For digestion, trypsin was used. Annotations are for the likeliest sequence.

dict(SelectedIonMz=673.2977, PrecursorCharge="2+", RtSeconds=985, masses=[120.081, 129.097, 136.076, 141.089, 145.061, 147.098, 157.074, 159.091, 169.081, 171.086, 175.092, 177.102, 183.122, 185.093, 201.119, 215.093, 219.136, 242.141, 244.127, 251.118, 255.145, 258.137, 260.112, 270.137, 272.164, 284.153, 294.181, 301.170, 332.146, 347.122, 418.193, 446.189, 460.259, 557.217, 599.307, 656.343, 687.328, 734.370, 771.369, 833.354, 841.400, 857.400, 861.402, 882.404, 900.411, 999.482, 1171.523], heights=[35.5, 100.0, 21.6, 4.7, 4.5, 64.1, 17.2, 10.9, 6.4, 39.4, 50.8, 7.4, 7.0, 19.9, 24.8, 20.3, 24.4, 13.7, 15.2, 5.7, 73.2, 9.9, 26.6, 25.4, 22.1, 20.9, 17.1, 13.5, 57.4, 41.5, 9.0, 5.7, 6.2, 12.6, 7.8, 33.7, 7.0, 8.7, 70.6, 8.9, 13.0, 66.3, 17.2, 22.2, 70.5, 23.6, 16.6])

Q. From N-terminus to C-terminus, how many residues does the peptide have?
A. The peptide has 13 residues.

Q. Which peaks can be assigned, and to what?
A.
* 294.181 = y(2) +FK
* 656.343 = y(6)
* 771.369 = y(7) +N[+0.9840]
* 900.411 = y(8) +E
* 999.482 = y(9) +V
* 1171.523 = y(11) +GD
* 347.122 = b(4)
* 446.189 = b(5) +V
* 882.404 = y(8)-H2O
* 557.217 = b(6)-H2O
* 418.193 = a(5)
* 120.081 = immonium F
* 136.076 = immonium Y

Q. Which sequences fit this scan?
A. SSGDVEN[+0.9840]GAAYFK
Chance of being right: 99%
Alternatives: nothing close

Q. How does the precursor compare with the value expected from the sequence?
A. Using the theoretical m/z of 673.2990, one obtains an error of -1.9 ppm.